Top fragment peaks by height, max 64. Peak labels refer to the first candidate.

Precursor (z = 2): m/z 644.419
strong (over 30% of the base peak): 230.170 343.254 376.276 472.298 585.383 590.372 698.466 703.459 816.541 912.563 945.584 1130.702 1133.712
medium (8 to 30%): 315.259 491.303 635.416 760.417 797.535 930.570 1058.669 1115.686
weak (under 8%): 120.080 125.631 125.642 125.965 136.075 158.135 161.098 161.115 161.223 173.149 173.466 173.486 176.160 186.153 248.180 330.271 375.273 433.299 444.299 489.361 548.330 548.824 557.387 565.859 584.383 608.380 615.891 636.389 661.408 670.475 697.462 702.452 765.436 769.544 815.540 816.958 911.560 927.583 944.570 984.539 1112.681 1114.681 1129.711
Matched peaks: y1 (376.28), y2 (491.30), y3 (590.37), y4 (703.46), y5 (816.54), y6 (945.58), b1 (343.25), b2 (472.30), b3 (585.38), b4 (698.47), b5 (797.54), b6 (912.56), a1 (315.26), a2 (444.30), a3 (557.39), a4 (670.48), a5 (769.54), parent-H2O^2+ (635.42), intact tag (230.17)
Candidate sequences:
#1 (+229.16)-IELLVDK(+229.16) (0.85)
#2 (+229.16)-LELLVDK(+229.16) (0.10)
I/L variants: identical fragment masses.
Formula: C54[13C]8H108N10[15N]2O16
Intensity explained: 65%
Cleavages seen: 6 of 6
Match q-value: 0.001
Order not fixed by the main ion series: none

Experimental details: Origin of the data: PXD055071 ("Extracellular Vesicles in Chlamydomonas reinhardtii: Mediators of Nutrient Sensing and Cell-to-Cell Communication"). Origin (species): Chlamydomonas reinhardtii. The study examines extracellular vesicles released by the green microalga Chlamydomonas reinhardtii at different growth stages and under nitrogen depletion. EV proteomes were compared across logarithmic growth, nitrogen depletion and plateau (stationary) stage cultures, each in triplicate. Sample details: material: extracellular vesicles from culture medium. Digest: trypsin. Spectra were recorded on Orbitrap Fusion using HCD fragmentation.